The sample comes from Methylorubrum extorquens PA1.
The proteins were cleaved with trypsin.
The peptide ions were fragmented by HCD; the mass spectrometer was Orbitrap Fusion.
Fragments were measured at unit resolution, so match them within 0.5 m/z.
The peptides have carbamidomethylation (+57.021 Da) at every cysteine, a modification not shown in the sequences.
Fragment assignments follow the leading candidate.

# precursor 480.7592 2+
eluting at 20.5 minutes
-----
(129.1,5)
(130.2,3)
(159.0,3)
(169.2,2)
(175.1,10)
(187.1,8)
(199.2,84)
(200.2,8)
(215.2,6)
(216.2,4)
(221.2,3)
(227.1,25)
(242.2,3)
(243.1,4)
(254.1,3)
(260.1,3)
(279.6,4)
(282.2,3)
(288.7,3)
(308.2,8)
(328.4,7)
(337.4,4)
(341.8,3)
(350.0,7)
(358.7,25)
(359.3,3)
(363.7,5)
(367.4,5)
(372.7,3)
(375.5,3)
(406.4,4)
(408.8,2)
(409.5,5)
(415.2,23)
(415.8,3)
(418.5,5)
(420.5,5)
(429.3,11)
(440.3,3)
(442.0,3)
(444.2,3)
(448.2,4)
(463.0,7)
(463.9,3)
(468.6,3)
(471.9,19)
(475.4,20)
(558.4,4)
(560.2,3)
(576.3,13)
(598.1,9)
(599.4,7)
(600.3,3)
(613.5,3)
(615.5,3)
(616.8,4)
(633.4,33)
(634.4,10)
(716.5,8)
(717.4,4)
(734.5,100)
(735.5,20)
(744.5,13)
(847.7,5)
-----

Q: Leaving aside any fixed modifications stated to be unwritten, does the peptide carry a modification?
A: Modifications to report: none.

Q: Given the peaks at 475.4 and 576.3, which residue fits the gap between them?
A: The step is 100.9; threonine (T) has residue mass 101.0 and matches it.

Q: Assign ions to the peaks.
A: 175.1 = y1 +R, 418.5 = y3 +QD, 475.4 = y4 +G, 576.3 = y5 +T, 633.4 = y6 +G, 734.5 = y7 +T, 847.7 = y8 +L, 227.1 = b2 +LL, 328.4 = b3 +T, 558.4 = y5-H2O, 308.2 = y6-H2O++, 367.4 = b4-H2O, 199.2 = a2, 471.9 = p-H2O++, 634.4 = y6 M+1, 735.5 = y7 M+1

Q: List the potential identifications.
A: LLTGTGQDR - 99%

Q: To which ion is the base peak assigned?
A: The ion y7 accounts for m/z 734.5: the last 7 residues (TGTGQDR), charge 1+.

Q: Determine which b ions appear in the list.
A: b2 and b3.

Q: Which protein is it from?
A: ATP synthase gamma chain (atpG, A9W2R2), residues 69 to 77.

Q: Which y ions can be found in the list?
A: y1, y3, y4, y5, y6, y7 and y8.